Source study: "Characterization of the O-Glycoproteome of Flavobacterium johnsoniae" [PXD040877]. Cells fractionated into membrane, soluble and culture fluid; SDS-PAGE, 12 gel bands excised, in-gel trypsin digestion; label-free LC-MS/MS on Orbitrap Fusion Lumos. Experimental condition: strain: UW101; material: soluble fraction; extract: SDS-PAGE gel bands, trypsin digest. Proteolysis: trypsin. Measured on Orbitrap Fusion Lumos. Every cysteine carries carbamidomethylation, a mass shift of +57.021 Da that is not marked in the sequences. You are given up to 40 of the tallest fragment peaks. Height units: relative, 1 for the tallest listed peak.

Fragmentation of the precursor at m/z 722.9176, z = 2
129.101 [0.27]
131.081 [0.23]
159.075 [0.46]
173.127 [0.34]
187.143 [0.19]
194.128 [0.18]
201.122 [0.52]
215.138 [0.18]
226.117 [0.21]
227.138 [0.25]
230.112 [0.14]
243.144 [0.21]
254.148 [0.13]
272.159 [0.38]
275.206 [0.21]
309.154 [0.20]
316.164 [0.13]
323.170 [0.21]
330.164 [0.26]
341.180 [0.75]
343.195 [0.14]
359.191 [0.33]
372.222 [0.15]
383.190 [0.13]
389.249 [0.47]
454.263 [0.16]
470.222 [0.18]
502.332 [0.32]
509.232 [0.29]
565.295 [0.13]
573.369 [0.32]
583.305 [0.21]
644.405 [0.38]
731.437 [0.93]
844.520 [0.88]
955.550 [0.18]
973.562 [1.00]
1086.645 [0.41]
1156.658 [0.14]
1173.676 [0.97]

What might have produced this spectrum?
SAISLELSAALNKK
Confidence: confident, 99%

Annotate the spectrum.
y1-H2O at 129.101, a2 at 131.081, b2 at 159.075, internal-IS-CO at 173.127, internal-IS at 201.122, internal-SAA at 230.112, internal-NK at 243.144, b3-H2O at 254.148, b3 at 272.159, y2 at 275.206, internal-SLE at 330.164, b4-H2O at 341.180, internal-LSAA at 343.195, b4 at 359.191, y3-NH3 at 372.222, y3 at 389.249, b5-H2O at 454.263, y4 at 502.332, y5 at 573.369, b6-H2O at 583.305, y6 at 644.405, y7 at 731.437, y8 at 844.520, y9-H2O at 955.550, y9 at 973.562, y10 at 1086.645, y11-NH3 at 1156.658, y11 at 1173.676

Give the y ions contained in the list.
y2, y3, y4, y5, y6, y7, y8, y9, y10 and y11.

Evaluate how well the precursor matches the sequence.
A theoretical m/z of 722.9221 puts the error at -6.3 ppm.